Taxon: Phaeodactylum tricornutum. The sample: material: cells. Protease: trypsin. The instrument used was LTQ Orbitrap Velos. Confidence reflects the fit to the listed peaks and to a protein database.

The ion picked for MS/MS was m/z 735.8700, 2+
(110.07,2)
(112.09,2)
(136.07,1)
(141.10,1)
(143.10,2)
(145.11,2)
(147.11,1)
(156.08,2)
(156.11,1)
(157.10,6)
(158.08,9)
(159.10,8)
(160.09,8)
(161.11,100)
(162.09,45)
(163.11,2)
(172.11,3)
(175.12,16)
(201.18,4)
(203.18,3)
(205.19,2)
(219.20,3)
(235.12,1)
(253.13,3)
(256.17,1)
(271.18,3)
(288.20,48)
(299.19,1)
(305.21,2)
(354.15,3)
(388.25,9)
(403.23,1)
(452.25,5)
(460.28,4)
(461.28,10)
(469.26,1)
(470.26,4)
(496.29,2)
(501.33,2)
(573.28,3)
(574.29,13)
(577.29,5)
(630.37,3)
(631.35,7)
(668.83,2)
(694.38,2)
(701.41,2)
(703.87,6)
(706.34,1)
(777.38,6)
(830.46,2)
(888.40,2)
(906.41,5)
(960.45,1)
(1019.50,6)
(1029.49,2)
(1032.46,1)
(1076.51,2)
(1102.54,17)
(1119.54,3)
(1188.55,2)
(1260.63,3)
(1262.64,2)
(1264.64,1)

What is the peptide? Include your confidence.
(+304.21)-M(+15.99)LEAESSDLR
Probability: 0.99

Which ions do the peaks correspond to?
ion	m/z
immonium R-NH3	112.09
y1	175.12
y2-NH3	271.18
y2	288.20
cleaved tag	305.21
y3	403.23
b1	452.25
b2-CH4SO	501.33
y5	577.29
b3-CH4SO	630.37
b3	694.38
parent-CH4SO(2+)	703.87
y6	706.34
y7	777.38
b5-CH4SO	830.46
y8-H2O	888.40
y8	906.41
y9	1019.50
b8-CH4SO	1119.54

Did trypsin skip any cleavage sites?
The peptide contains none.

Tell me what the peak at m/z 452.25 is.
m/z: 452.25 | Ion: b1 | Description: the first residue (M), charge 1+

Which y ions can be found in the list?
y1, y2, y3, y5, y6, y7, y8 and y9.